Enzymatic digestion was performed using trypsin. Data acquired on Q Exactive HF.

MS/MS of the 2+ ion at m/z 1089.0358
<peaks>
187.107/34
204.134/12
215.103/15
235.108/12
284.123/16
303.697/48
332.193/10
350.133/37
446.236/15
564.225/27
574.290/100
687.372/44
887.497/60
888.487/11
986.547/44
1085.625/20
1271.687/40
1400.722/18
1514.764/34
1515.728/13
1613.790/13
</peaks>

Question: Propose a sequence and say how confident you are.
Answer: DVSFDVNEGEVVSLIGANGAGK (prob. 0.99)

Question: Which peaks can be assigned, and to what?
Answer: [(574.290, "y7"), (887.497, "y10"), (687.372, "y8"), (986.547, "y11"), (1271.687, "y14"), (350.133, "int SFD"), (1514.764, "y16"), (187.107, "a2"), (564.225, "b5"), (1085.625, "y12"), (1400.722, "y15"), (284.123, "b3-H2O"), (215.103, "b2"), (446.236, "y5"), (235.108, "int SF"), (204.134, "y2"), (332.193, "y4")]

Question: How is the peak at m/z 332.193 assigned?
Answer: m/z 332.193 is labelled y4, which refers to the last 4 residues (GAGK), charge 1+.

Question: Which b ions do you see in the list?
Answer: b2 and b5.

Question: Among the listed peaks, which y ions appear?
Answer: y2, y4, y5, y7, y8, y10, y11, y12, y14, y15 and y16.

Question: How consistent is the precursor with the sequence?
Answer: The computed m/z is 1089.0397; the error is therefore -3.6 ppm.